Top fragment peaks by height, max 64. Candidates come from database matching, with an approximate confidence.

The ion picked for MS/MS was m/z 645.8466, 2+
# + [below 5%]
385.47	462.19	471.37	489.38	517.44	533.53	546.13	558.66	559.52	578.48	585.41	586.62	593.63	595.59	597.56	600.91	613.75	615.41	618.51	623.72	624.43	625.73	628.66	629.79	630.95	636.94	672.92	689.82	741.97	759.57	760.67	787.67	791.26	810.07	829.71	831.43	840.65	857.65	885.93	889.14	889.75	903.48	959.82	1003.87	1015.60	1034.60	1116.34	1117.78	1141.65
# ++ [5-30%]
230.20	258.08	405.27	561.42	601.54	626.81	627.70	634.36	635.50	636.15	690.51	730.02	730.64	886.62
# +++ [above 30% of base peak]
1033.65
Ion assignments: y5 = 601.54; y6 +E = 730.64; y7 +V = 829.71; y8 +G = 886.62; y9 +F = 1033.65; y9 2+ = 517.44; b2 +[Carbamidomethyl]-TV = 258.08; b3 +F = 405.27; b5 +GV = 561.42; b6 +E = 690.51; a2 = 230.20; a7 = 759.57; y9 M+1 = 1034.60
Shortlist:
1. [Carbamidomethyl]-TVFGVEPDLTR (65%)

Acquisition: Source organism: Mus musculus. Conditions of this sample: run type: fraction series; material: bone marrow-derived macrophage conditioned medium; medium: serum-free medium; time: 24 hours culture; extract: SDS-PAGE gel slices, in-gel trypsin digest. Cleavage enzyme: trypsin. The measurements were made on LTQ Orbitrap. Low-resolution MS/MS; allow 0.5 m/z on fragment masses.